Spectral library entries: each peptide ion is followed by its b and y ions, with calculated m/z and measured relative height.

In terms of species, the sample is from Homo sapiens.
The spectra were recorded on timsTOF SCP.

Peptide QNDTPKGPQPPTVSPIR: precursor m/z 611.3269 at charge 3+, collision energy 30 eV
358.136 34 b3
371.180 100 b7(2+)
385.232 52 y7(2+)
385.256 46 y3
419.706 47 b8(2+)
433.758 72 y8(2+)
472.288 48 y4
483.736 74 b9(2+)
571.356 45 y5
638.872 46 y12(2+)
684.331 5 b6
687.399 60 y13(2+)
724.362 29 b14(2+)
737.922 43 y14(2+)
769.457 45 y7
795.436 51 y15(2+)
852.457 35 y16(2+)
866.509 29 y8
966.464 29 b9
1148.642 19 y11

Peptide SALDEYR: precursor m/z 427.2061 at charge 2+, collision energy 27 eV
338.182 53 y2
387.187 36 b4
467.225 39 y3
582.252 100 y4
695.336 83 y5
766.373 36 y6

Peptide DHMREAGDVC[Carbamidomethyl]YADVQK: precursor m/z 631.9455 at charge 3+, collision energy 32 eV
253.093 57 b2
442.203 74 y7(2+)
456.685 100 b8(2+)
489.267 39 y4
586.235 78 b10(2+)
723.367 7 y6
760.798 56 b13(2+)
797.336 35 b7
912.363 30 b8
1011.431 6 b9

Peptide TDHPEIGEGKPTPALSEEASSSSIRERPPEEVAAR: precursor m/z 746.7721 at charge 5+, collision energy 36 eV
354.141 66 b3
440.196 44 b8(2+)
451.194 55 b4
512.780 39 y9(2+)
532.754 34 b10(2+)
580.236 21 b5
581.280 52 b11(2+)
631.804 100 b12(2+)
693.320 47 b6
715.849 48 b14(2+)
750.342 20 b7
772.391 45 b15(2+)
868.452 23 y8
879.384 36 b8
936.406 23 b9
980.468 39 b19(2+)
1064.501 27 b10

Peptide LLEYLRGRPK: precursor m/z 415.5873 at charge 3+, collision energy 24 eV
356.218 40 b3
363.740 39 y6(2+)
445.272 47 y7(2+)
457.288 36 y4
501.298 36 b8(2+)
509.793 100 y8(2+)
566.335 93 y9(2+)
632.365 3 b5

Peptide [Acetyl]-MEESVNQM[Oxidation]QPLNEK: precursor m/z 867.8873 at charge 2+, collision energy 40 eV
303.101 61 b2
390.198 100 y3
432.144 9 b3
519.176 55 b4
600.335 77 y5
618.244 62 b5
1117.531 20 y9

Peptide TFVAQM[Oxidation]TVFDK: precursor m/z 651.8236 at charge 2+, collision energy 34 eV
262.140 74 y2
348.192 44 b3
409.208 57 y3
419.229 100 b4
756.360 83 y6
884.418 35 y7
955.455 61 y8
1201.592 40 y10

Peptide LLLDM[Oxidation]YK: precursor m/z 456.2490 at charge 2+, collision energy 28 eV
227.175 30 b2
457.212 40 y3
572.238 39 y4
685.323 100 y5
798.407 23 y6

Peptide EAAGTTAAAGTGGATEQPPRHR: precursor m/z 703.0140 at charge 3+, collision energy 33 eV
430.193 45 b5
531.241 43 b6
603.310 73 y11(2+)
682.345 72 y13(2+)
717.863 91 y14(2+)
744.352 45 b9
753.382 82 y15(2+)
788.901 77 y16(2+)
839.424 100 y17(2+)
889.948 69 y18(2+)
918.459 55 y19(2+)
953.978 92 y20(2+)
989.496 78 y21(2+)

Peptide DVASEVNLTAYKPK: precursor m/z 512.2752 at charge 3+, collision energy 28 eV
215.103 92 b2
244.166 71 y2
268.166 86 y4(2+)
286.140 27 b3
372.261 86 y3
373.172 78 b4
467.771 98 y8(2+)
502.214 89 b5
517.306 64 y9(2+)
535.324 84 y4
581.827 84 y10(2+)
601.283 66 b6
606.361 98 y5
625.343 84 y11(2+)
660.862 100 y12(2+)
707.409 71 y6
715.326 66 b7
820.493 78 y7
828.410 67 b8
934.536 72 y8
1033.604 20 y9
1162.647 22 y10

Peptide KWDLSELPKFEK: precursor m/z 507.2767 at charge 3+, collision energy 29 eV
276.163 52 y4(2+)
324.689 56 y5(2+)
381.231 41 y6(2+)
423.224 86 y3
430.208 34 b3
445.753 33 y7(2+)
485.256 23 b8(2+)
489.269 12 y8(2+)
543.293 49 b4
545.811 33 y9(2+)
551.319 38 y4
603.324 24 y10(2+)
630.325 22 b5
648.372 100 y5
687.359 27 b11(2+)
696.364 31 y11(2+)
759.367 47 b6
761.456 26 y6
872.451 19 b7
890.498 29 y7
969.504 43 b8
977.530 42 y8
1090.614 19 y9
1205.641 9 y10